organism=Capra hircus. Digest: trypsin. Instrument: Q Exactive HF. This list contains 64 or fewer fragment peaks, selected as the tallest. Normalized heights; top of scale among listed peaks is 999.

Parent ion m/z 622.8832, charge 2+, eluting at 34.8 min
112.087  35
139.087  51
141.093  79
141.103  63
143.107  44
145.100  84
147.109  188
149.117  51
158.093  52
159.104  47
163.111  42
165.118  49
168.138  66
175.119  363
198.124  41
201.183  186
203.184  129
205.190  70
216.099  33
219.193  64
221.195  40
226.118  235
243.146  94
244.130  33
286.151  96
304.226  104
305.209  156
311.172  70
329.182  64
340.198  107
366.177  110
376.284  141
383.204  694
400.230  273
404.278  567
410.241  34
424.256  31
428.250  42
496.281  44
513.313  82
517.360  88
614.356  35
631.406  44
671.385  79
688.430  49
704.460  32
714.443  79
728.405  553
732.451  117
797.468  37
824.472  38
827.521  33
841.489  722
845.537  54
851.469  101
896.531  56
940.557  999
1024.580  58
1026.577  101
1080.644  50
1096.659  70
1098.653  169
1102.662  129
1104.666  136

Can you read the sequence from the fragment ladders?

The uncharged mass of the precursor at m/z 622.8832 (2+) is 1243.752 Da.

y series | from C-terminus | start H2O + H+ (19.018):
y1 175.119: +156.101 = R
y3 400.230: +225.111 = a mass that would fit P + Q
y4 513.313: +113.083 = L/I
y5 614.356: +101.043 = T
y6 671.385: +57.029 = G
y7 728.405: +57.020 = G
y8 841.489: +113.084 = L/I
End of the y ladder to MH+: 403.27 = V with the terminal +304.21

For the b series, read from the N-terminus and start from a proton (1.007):
b1 404.278: +403.271 = V with the terminal +304.21
b2 517.360: +113.082 = L/I
b ion 631.406: +114.046 = possibly N, or G + G
b ion 732.451: +101.045 = T
b ion 845.537: +113.086 = L/I
Gap between the last b ion and the whole peptide (MH+, less water): 381.21 = residues left unassigned

Putting the steps together: [iTRAQ8plex]-VLGGTL[225.111 Da]R. This is not a full sequence. Any L could be I.

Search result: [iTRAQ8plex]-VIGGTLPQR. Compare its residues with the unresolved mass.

225.111 = PQ (calculated 225.111)
Calculated mass 1243.756 Da; observed 1243.752 Da.

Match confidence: 99%
Ions assigned:
y8: 841.489
y3-17: 383.204
b1: 404.278
y7: 728.405
y1: 175.119
y3: 400.230
int PQ: 226.118
a1: 376.284
b5: 732.451
y2-17: 286.151
b2: 517.360
y4: 513.313
b5-18: 714.443
y6: 671.385
int IGGT: 329.182
b6: 845.537
y1-17: 158.093
b4: 631.406
y4-17: 496.281
int PQ-28: 198.124
y8-17: 824.472
R-17 immonium: 112.087
y5: 614.356
int GGT: 216.099
b6-18: 827.521
a5: 704.460